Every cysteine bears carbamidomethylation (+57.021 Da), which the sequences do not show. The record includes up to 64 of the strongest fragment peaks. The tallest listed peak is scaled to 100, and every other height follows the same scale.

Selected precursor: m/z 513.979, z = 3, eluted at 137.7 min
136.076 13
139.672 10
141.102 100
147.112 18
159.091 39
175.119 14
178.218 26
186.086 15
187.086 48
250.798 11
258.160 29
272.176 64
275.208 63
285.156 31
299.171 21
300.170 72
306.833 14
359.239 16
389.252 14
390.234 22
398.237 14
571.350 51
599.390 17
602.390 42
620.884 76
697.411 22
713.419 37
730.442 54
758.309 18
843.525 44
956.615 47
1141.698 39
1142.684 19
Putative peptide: LWVGQLLQLVDKK
Assignment confidence: 99%
Mods: none; Bonds covered: 9 of 12; Protein: [F-actin]-monooxygenase MICAL1 (MICAL1, Q8TDZ2)
Fragment ions: 147.112 (y1), 159.091 (W immonium), 186.086 (internal GQ), 272.176 (a2), 275.208 (y2), 285.156 (internal VGQ), 299.171 (internal GQL), 300.170 (b2), 390.234 (y3), 398.237 (internal VGQL), 571.350 (y10++), 602.390 (y5), 620.884 (y11++), 697.411 (b6), 713.419 (y6-NH3), 730.442 (y6), 843.525 (y7), 956.615 (y8), 1141.698 (y10)

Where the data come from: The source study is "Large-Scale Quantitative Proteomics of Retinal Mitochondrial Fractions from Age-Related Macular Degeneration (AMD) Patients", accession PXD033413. The sample originates from Homo sapiens. For digestion, trypsin was used. Acquired on Orbitrap Fusion Lumos.